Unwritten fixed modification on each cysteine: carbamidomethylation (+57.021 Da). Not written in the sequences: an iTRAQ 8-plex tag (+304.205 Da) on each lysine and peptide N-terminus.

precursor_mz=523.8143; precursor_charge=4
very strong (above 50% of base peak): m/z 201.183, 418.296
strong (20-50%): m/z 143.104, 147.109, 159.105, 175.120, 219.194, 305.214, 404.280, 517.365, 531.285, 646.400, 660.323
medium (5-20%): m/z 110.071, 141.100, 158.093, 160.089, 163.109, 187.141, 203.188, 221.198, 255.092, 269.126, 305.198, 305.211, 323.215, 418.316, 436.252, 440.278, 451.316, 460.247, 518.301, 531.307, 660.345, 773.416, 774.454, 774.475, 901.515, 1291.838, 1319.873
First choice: LVEQLKLEAGVER, good
Formula: C79[13C]14H162N24[15N]2O27; Calculated mass: 2091.2513 Da; Precursor mass error: -11.1 ppm; Explained intensity: 43%; Bond coverage: 9 of 12; Measured neutral mass: 2091.228 Da; Order not fixed by the main ion series: L5-K6, G10-E12
Peaks accounted for: 418.296: b1, 305.214: tag ion, 175.120: y1, 660.323: y6, 517.365: b2, 646.400: b3, 531.285: y5, 440.278: y9+++, 773.416: y7, 460.247: y4, 774.475: b4, 1319.873: b6, 158.093: y1-NH3

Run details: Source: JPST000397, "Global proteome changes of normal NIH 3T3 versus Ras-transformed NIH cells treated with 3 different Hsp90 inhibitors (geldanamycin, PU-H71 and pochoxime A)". Source species: Mus musculus. Sample conditions: material: cultured fibroblast cells; time: 24 h treatment; medium: DMEM with 10% fetal bovine serum; mixed in run: normal NIH-3T3 and Ras-transformed NIH-3T3 cells treated with vehicle (DMSO), geldanamycin, PU-H71 or pochoxime A. Enzymatic digestion was performed using trypsin. Which instrument? TripleTOF 5600.